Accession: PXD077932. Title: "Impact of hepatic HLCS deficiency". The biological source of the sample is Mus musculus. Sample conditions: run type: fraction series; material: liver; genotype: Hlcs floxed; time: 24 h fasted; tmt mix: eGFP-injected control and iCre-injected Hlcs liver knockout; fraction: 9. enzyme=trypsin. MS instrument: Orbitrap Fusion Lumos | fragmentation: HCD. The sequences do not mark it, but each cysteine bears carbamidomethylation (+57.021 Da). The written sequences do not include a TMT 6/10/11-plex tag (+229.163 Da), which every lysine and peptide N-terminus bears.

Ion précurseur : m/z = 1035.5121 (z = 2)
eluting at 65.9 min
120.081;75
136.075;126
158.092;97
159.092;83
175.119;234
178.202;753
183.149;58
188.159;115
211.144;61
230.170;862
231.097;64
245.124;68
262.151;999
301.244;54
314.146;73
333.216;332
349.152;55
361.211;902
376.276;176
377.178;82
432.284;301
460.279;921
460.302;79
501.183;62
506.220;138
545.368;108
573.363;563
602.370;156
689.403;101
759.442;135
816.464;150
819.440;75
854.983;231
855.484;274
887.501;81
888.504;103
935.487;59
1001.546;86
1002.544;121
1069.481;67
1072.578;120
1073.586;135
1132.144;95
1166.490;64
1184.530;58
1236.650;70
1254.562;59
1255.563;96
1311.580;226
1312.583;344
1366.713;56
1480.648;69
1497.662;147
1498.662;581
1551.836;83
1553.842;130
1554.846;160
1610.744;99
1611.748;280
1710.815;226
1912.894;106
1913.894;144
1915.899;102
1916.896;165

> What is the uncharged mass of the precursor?
2069.010 Da [(m/z − 1.00728) × 2].

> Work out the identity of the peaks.
175.119 is y1 | 262.151 is y2 | 377.178 is y3 | 506.220 is y4 | 1069.481 is y9 | 1254.562 is y11 | 1311.580 is y12 | 1497.662 is y13 | 1610.744 is y14 | 361.211 is b1 | 460.279 is b2 | 573.363 is b3 | 759.442 is b4 | 816.464 is b5 | 887.501 is b6 | 1001.546 is b7 | 1072.578 is b8 | 158.092 is y1-17 | 245.124 is y2-17 | 1166.490 is y10-17 | 333.216 is a1 | 432.284 is a2 | 545.368 is a3 | 231.097 is internal TE | 314.146 is internal GANA | 349.152 is internal NAY | 136.075 is imm Y | 159.092 is imm W | 230.170 is tag ion | 1073.586 is b8 isotope | 1312.583 is y12 isotope

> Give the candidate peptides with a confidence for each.
MVIWGANAYVTEEDSR
Confidence: 99%

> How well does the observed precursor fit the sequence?
Error +0.3 ppm vs. calculated m/z 1035.5118.

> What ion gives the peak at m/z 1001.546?
Peak at m/z 1001.546, assigned b7: the first 7 residues (MVIWGAN), charge 1+.

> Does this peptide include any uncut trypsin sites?
It has none.